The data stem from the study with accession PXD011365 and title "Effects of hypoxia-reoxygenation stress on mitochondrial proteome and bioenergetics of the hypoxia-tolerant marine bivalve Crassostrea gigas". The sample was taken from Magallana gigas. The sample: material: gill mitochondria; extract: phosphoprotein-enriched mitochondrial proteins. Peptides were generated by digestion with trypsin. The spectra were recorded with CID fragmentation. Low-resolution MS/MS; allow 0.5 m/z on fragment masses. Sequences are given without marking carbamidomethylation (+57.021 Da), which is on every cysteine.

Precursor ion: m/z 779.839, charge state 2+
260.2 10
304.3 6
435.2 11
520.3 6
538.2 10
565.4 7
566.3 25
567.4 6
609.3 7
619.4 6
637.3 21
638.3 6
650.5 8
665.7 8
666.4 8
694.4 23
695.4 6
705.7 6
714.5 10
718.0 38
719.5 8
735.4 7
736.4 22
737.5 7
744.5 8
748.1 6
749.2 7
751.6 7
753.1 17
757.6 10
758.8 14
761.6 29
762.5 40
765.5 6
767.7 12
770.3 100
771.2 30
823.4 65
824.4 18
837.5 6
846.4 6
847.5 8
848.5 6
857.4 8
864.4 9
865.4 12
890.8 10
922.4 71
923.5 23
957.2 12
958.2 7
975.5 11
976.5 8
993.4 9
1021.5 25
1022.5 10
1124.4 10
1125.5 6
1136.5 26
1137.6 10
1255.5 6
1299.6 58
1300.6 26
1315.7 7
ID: MQYDVVEQMMER 99%
Modifications: none
Elemental formula: C64H103N17O22S3
Monoisotopic mass: 1557.6626 Da
Cleavages seen: 10 of 11
Observed mass: 1557.663 Da
What each peak is:
922.4	y7
823.4	y6
1299.6	y10
1300.6	y10 M+1
1136.5	y9
1021.5	y8
566.3	y4
694.4	y5
923.5	y7 M+1
736.4	b6
637.3	b5
824.4	y6 M+1
865.4	b7
975.5	b8-H2O
435.2	y3
1137.6	y9 M+1
714.5	y11++
260.2	b2
538.2	b4
1022.5	y8 M+1
1124.4	b9
993.4	b8
650.5	y10++
737.5	b6 M+1
609.3	a5
520.3	b4-H2O
1255.5	b10
619.4	b5-H2O
567.4	y4 M+1
695.4	y5 M+1
638.3	b5 M+1
837.5	a7
304.3	y2
1125.5	b9 M+1